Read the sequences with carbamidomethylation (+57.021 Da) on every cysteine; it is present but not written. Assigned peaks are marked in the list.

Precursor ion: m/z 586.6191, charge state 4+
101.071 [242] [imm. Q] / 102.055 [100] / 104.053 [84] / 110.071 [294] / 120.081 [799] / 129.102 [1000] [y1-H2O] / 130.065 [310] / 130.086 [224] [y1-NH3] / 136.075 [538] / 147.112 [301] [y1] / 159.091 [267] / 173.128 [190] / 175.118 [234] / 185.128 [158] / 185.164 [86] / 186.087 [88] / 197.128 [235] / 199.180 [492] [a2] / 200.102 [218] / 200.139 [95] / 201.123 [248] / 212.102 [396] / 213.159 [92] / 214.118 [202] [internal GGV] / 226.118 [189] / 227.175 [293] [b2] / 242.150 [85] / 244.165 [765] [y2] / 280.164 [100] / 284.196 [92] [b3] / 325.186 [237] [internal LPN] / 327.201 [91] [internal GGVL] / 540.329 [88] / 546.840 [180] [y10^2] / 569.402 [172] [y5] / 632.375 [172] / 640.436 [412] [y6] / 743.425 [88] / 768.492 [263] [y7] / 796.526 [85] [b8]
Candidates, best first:
  LLGKVTIAQGGVLPNIQAVLLPK as its M+1 isotope (confidence 90%)
Chemical formula: C109H192N28O28 | Calculated monoisotopic mass: 2341.4461 Da | Matched intensity: 50% | Backbone bonds with an ion: 9 of 22 | Neutral mass: 2342.447 Da (M+1 peak) | Order taken from the database: K4-A8, Q9-L13, P14-I16, V19-L21

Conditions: Sample source (organism): Homo sapiens. Cell proteome digests analysed on a Q Exactive Plus, either as one unfractionated run or after strong cation exchange (SCX) peptide fractionation. The proteins had been digested by trypsin. Dissociation method: HCD.